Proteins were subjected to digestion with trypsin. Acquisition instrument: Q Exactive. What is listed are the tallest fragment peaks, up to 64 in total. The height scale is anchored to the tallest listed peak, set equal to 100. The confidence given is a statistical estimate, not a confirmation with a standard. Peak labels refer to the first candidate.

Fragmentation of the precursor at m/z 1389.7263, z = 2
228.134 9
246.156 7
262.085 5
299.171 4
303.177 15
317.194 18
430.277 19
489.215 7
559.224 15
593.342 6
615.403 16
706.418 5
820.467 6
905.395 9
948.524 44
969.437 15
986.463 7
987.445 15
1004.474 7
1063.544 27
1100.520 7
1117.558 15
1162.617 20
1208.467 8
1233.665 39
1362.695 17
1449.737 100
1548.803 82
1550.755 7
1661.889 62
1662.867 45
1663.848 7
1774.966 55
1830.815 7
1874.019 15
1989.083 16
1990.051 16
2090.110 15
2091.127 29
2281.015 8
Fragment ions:
mz,ion
246.16,y2 +AR
317.19,y3 +A
430.28,y4 +L
593.34,y5 +Y
706.42,y6 +L
820.47,y7 +N
948.52,y8 +Q
1063.54,y9 +D
1162.62,y10 +V
1233.67,y11 +A
1362.70,y12 +E
1449.74,y13 +S
1548.80,y14 +V
1661.89,y15 +I
1774.97,y16 +L
1874.02,y17 +V
1989.08,y18 +D
2090.11,y19 +T
228.13,b2 +LN
489.22,b4 +NM(ox)
905.40,b8
1004.47,b9 +V
1117.56,b10 +L
559.22,b5-NH3
986.46,b9-H2O
987.45,b9-NH3
1100.52,b10-NH3
262.09,NM(ox) internal
2091.13,y19 iso1
Interpretation: LNNM(ox)SLTDVLIVSEAVDQNLYLAAR
Est. probability: 0.99
Runners-up: none
Modified residues: oxidation on M4
Chemical formula: C120H200N32O41S
Calculated mass: 2777.4269 Da
Precursor mass error: +4.0 ppm
Intensity explained: 82%
Bonds covered: 20 of 24
Observed mass: 2777.438 Da